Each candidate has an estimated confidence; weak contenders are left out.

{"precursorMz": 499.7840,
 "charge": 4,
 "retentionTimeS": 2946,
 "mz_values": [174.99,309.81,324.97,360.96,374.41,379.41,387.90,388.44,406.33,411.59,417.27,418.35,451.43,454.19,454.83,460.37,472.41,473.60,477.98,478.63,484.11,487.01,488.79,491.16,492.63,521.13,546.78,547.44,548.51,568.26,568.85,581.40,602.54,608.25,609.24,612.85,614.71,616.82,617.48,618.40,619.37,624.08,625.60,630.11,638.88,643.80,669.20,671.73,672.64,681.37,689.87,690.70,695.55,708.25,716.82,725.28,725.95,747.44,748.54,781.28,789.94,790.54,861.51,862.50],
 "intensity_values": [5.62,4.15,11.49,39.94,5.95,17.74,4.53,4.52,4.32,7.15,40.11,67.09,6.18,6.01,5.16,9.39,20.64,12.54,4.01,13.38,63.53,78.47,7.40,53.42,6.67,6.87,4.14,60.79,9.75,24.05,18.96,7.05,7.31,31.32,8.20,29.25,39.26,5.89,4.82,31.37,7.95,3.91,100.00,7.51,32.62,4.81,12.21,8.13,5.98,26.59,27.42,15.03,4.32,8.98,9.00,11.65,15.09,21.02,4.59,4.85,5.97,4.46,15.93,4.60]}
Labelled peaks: 360.96 [y3++], 487.01 [y5++], 324.97 [y5+++], 568.26 [y6++], 379.41 [y6+++], 625.60 [y7++], 417.27 [y7+++], 689.87 [y8++], 460.37 [y8+++], 725.28 [y9++], 484.11 [y9+++], 789.94 [y10++], 418.35 [b1], 547.44 [b2], 618.40 [b3], 747.44 [b4], 861.51 [b5], 581.40 [b7++], 638.88 [b8++], 695.55 [b9++], 608.25 [b10+++], 681.37 [y8-NH3++ or y8-H2O++], 548.51 [b2 isotope], 619.37 [b3 isotope], 748.54 [b4 isotope], 862.50 [b5 isotope]
Putative IDs:
- [+304.2071]-LEAENYHDIK[+304.2071]R | secure, 99%
Formula: C76[13C]14H144N20[15N]4O26 | Calculated monoisotopic mass: 1995.1035 Da | Precursor mass error: +1.7 ppm | Bonds covered: 10 of 10 | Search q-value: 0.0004 | Precursor neutral mass: 1995.107 Da | Specificity: one end was not made by the enzyme | Order not fixed by the main ion series: none

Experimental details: Derived from Mus musculus. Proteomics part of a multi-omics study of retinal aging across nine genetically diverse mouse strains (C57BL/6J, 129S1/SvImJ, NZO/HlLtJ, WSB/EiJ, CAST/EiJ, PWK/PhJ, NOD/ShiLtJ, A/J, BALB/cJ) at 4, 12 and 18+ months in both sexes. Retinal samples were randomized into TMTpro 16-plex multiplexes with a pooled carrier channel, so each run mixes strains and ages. Recorded for this sample: material: retina; mixed conditions: nine mouse strains at 4, 12 and 18 months, both sexes, plus pooled carrier channel. Cleaved with trypsin. Instrument used: Orbitrap Eclipse. Fragmentation used: CID. Fragment m/z values are accurate only to about 0.5.